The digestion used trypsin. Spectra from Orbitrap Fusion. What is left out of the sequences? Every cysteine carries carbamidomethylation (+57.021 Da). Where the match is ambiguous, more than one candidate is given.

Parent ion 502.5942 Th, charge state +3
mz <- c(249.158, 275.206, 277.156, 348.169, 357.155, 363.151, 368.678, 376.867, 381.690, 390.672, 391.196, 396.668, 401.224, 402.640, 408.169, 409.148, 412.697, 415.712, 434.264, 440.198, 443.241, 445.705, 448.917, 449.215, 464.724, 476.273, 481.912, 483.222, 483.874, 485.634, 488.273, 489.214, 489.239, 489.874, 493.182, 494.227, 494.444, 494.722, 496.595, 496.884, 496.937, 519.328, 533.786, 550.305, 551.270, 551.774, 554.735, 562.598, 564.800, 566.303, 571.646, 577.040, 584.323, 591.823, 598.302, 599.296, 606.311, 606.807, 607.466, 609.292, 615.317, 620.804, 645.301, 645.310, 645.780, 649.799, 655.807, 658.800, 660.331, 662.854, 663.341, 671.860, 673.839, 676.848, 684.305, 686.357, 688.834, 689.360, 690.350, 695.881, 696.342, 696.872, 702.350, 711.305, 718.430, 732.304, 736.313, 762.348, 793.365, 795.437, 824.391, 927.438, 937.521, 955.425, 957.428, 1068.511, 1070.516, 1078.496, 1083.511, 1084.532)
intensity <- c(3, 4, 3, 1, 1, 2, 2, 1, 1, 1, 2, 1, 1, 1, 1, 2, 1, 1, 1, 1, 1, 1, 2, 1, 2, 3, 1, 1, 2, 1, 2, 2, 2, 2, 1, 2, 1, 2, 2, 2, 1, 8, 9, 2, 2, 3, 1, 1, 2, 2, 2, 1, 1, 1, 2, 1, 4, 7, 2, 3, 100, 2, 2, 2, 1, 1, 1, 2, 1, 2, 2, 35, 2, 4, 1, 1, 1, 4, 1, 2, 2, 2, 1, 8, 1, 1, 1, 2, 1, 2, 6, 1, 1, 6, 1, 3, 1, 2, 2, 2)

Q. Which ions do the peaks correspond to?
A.
249.16 → a2
275.21 → y2
277.16 → b2
476.27 → y7++
494.23 → b7++
496.60 → prec-H2O+++
519.33 → y4
533.79 → y8++
606.31 → y9-H2O++
606.81 → y9-NH3++
615.32 → y9++
662.85 → y10-H2O++
663.34 → y10-NH3++
671.86 → y10++
795.44 → y6

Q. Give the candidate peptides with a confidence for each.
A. YLYDRFEPFKK
Assignment confidence: secure, 99%
Alternatives: -

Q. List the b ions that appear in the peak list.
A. b2 and b7.

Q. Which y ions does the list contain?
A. y2, y4, y6, y7, y8, y9 and y10.